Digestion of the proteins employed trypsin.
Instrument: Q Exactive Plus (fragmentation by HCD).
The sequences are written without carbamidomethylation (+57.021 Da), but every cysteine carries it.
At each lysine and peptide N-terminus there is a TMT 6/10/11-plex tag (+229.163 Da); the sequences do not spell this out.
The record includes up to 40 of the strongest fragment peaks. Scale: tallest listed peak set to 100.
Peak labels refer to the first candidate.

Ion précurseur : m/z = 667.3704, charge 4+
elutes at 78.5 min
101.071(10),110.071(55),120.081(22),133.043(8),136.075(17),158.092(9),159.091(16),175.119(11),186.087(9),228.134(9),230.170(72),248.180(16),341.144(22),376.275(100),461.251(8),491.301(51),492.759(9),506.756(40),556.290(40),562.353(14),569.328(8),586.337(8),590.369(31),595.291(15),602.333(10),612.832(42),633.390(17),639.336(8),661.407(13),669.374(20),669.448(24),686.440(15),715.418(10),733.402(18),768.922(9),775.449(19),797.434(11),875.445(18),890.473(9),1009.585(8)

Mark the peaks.
101.071: imm. Q, 110.071: imm. H, 133.043: imm. C(cam), 158.092: internal-AN-CO, 186.087: internal-AN, 228.134: internal-NI, 230.170: cleaved tag, 376.275: y1, 491.301: y2, 506.756: b7^2, 556.290: b8^2, 590.369: y3, 602.333: b4, 612.832: b9^2, 661.407: y4, 669.374: b10^2, 715.418: b5, 733.402: b11^2, 768.922: b12^2, 775.449: y5, 797.434: b13^2, 875.445: b6

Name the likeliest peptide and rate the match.
1) GSVEICHVLLQAGANINAVDK [very high]

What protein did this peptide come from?
Histone-lysine N-methyltransferase EHMT2 (Ehmt2, Q9Z148), residues 749 to 769.

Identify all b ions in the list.
b4, b5, b6, b7, b8, b9, b10, b11, b12 and b13.

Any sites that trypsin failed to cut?
Missed cleavages: none.